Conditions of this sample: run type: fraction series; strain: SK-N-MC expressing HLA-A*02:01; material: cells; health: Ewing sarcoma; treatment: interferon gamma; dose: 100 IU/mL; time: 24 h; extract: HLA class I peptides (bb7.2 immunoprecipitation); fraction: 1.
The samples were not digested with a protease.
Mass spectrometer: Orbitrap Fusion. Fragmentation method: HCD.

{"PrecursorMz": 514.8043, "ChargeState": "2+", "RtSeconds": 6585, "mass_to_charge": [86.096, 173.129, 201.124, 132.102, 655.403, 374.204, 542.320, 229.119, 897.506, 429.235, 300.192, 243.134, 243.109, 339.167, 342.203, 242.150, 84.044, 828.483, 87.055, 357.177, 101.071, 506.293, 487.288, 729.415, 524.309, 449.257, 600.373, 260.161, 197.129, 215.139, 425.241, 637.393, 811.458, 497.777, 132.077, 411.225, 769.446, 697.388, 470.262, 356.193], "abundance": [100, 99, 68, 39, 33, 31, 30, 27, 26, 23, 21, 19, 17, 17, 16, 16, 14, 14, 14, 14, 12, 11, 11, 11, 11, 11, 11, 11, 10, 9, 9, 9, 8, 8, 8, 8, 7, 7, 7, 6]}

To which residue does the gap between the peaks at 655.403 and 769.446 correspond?
Subtraction gives 114.043, which matches the residue mass of asparagine (N) (114.043).

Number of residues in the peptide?
Residue count: 9.

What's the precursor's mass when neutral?
1027.594 Da, from (m/z − 1.00728) × 2.

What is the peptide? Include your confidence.
SLVELLNQI
Probability correct: 99%

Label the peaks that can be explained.
* 84.044 = immonium E-H2O
* 86.096 = immonium L/I
* 87.055 = immonium N
* 101.071 = immonium Q
* 132.102 = y1
* 173.129 = a2
* 201.124 = b2
* 229.119 = int. VE
* 242.150 = y2-H2O
* 243.109 = int. NQ
* 243.134 = y2-NH3
* 260.161 = y2
* 300.192 = b3
* 342.203 = int. LVE
* 356.193 = y3-H2O
* 357.177 = y3-NH3
* 374.204 = y3
* 411.225 = b4-H2O
* 429.235 = b4
* 470.262 = y4-NH3
* 487.288 = y4
* 506.293 = prec-NH3 2+
* 524.309 = b5-H2O
* 542.320 = b5
* 600.373 = y5
* 637.393 = b6-H2O
* 655.403 = b6
* 729.415 = y6
* 769.446 = b7
* 811.458 = y7-NH3
* 828.483 = y7
* 897.506 = b8